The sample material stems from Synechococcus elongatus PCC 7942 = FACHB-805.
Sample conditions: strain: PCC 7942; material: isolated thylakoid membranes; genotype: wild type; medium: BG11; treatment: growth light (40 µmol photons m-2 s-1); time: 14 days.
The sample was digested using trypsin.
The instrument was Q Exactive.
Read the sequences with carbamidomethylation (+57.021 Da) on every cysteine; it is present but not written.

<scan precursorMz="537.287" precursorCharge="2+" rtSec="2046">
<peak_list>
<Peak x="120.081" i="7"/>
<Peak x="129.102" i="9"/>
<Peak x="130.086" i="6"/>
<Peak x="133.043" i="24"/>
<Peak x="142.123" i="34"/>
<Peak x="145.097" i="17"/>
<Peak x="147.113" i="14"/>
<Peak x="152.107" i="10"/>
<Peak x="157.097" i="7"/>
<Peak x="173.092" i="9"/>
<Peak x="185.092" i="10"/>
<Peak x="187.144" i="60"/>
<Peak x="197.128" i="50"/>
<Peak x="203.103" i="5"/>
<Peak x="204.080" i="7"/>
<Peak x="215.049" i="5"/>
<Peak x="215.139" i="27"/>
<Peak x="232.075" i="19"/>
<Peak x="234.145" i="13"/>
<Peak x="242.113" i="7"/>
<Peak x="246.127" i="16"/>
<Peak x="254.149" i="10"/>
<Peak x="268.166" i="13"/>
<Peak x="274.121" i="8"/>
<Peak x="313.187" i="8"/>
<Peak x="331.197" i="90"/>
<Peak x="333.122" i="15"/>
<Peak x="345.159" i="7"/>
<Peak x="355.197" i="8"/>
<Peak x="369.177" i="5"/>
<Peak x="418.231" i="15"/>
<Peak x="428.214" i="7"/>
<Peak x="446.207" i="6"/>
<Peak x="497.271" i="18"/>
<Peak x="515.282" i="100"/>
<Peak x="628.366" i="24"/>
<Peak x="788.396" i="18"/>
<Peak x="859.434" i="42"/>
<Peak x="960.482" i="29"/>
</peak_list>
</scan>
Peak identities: 147.113 y(1), 234.145 y(2), 331.197 y(3), 418.231 y(4), 515.282 y(5), 628.366 y(6), 788.396 y(7), 859.434 y(8), 960.482 y(9), 215.139 b(2), 446.207 b(4), 129.102 y(1)-H2O, 130.086 y(1)-NH3, 313.187 y(3)-H2O, 497.271 y(5)-H2O, 197.128 b(2)-H2O, 268.166 b(3)-H2O, 187.144 a(2), 145.097 TA-CO internal, 157.097 PS-CO internal, 173.092 TA internal, 185.092 PS internal, 204.080 AC-CO internal, 232.075 AC internal, 246.127 CL-CO internal, 274.121 CL internal, 333.122 TAC internal, 345.159 ACL internal, 369.177 PSPS internal, 133.043 Imm-C(cam)
Assignment: ITACLPSPSK [0.99]
Elemental formula: C46H80N12O15S | Monoisotopic mass: 1072.5587 Da | Intensity explained: 88% | Backbone bonds with an ion: 9 of 9 | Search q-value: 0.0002 | From protein: Phycobilisome 7.8 kDa linker polypeptide, allophycocyanin-associated, core (apcC, P06114) | Taxon: Synechococcus sp. | Neutral mass: 1072.559 Da | Order taken from the database: none